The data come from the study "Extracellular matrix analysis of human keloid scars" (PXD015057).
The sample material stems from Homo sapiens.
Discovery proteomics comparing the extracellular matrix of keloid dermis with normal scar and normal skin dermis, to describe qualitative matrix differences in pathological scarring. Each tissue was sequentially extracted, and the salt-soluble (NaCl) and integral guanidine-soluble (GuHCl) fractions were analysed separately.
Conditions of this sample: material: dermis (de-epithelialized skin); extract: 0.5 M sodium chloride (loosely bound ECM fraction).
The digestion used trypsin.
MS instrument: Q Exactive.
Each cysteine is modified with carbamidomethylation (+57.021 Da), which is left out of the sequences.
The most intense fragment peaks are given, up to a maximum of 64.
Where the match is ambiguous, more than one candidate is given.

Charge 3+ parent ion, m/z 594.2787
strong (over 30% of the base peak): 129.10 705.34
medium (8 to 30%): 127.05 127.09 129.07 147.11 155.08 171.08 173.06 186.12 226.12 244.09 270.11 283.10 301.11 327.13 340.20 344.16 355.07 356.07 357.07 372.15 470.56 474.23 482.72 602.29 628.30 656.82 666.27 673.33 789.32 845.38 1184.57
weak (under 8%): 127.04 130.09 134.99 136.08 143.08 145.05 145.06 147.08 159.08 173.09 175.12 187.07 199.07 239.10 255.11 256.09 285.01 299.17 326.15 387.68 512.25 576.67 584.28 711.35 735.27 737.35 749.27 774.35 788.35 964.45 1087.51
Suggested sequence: GDAGAPGAPGGKGDAGAP(ox)GER, moderate, 75%
Neutral mass: 1779.814 Da
Annotation: 127.09 (int. PG-CO), 129.07 (int. AG), 143.08 (int. P(ox)G-CO), 145.06 (a2), 155.08 (int. PG), 159.08 (int. DA-CO), 171.08 (int. P(ox)G), 173.06 (b2), 175.12 (y1), 186.12 (int. GK), 187.07 (int. DA), 226.12 (int. GAP), 244.09 (b3), 283.10 (b4-H2O), 301.11 (b4), 340.20 (int. PGGK), 344.16 (y3-NH3), 372.15 (b5), 474.23 (y4), 512.25 (int. PGGKGD), 584.28 (y6-H2O), 602.29 (y6), 628.30 (y14^2), 656.82 (y15^2), 673.33 (y7), 705.34 (y16^2), 788.35 (y8), 845.38 (y9), 1087.51 (y12), 1184.57 (y13)